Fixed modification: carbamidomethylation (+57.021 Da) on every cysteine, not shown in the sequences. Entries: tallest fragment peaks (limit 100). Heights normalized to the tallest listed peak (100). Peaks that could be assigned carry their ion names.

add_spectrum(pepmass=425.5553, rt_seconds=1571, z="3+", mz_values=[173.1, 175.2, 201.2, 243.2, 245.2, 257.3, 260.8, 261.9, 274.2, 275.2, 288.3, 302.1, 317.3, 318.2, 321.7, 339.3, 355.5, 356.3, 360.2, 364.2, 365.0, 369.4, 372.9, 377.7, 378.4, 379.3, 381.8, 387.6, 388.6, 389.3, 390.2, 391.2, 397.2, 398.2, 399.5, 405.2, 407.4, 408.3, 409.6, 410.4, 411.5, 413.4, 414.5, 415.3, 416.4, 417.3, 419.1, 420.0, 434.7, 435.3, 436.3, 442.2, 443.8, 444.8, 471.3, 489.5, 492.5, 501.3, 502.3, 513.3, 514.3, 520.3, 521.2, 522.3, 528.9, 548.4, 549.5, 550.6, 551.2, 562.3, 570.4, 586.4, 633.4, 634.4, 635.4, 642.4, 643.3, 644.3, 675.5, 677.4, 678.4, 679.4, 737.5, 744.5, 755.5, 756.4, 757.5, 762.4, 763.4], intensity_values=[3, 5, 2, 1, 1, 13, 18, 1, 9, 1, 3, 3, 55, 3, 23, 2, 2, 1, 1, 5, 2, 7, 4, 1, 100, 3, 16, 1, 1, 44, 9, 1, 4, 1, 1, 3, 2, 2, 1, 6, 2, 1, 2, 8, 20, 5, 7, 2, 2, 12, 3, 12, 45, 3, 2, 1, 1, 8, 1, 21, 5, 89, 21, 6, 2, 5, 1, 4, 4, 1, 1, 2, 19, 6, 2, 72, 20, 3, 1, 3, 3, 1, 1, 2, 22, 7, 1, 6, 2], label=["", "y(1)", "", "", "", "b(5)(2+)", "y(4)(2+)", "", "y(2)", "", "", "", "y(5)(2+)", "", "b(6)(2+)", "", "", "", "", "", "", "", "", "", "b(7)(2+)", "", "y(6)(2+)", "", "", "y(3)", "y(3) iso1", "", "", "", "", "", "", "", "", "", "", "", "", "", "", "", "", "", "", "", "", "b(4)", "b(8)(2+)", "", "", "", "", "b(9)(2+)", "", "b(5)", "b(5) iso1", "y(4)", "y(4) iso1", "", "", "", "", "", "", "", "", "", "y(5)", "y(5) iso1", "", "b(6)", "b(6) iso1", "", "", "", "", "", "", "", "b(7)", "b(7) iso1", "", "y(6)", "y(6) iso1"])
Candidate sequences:
1) RGDIAEIMDVR (99%)
Mods: none
Elemental formula: C52H91N17O18S
Calculated monoisotopic mass: 1273.6449 Da
Precursor mass error: -0.6 ppm
Matched intensity: 77%
Bonds covered: 7 of 10
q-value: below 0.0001
Precursor neutral mass: 1273.644 Da

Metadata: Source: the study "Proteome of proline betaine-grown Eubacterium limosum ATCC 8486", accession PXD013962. Sample species: Eubacterium limosum. The sample: strain: ATCC 8486; material: cells; medium: defined medium with 50 mM proline betaine; treatment: growth substrate proline betaine. Protein cleavage by trypsin. The spectra were recorded on Orbitrap Fusion. The fragment scans are low resolution (about ±0.5 m/z).